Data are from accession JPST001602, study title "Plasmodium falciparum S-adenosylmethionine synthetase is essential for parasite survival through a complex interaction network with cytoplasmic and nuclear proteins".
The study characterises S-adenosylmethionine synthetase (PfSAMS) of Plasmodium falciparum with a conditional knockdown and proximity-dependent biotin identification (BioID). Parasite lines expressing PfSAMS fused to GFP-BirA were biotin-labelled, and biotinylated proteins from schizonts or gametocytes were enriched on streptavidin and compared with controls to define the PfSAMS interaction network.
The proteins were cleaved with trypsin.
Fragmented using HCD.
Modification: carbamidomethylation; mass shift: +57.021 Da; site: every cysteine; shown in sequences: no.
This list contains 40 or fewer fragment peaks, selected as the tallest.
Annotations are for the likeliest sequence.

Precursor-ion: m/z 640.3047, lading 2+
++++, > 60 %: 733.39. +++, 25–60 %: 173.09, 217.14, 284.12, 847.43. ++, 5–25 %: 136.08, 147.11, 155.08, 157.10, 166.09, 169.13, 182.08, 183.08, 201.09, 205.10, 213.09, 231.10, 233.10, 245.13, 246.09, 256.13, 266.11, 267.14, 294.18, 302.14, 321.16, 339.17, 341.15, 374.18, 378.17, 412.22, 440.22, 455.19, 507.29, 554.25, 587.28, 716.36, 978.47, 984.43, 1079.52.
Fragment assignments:
147.11 → y1
173.09 → a2
183.08 → b2-H2O
201.09 → b2
205.10 → int. TM-CO
233.10 → int. TM
246.09 → int. MN
284.12 → b3-H2O
294.18 → y2
302.14 → b3
341.15 → int. NPE
440.22 → int. PENV
455.19 → int. NPEN
507.29 → y4
587.28 → int. PENVF
716.36 → y6-NH3
733.39 → y6
847.43 → y7
978.47 → y8
1079.52 → y9
Match: EATMNPENVFK
Confidence: 0.99
Chemical formula: C55H86N14O19S
Intensity explained: 66%
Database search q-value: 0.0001
Residues whose order the peaks leave open: E1-A2, P6-E7, N8-V9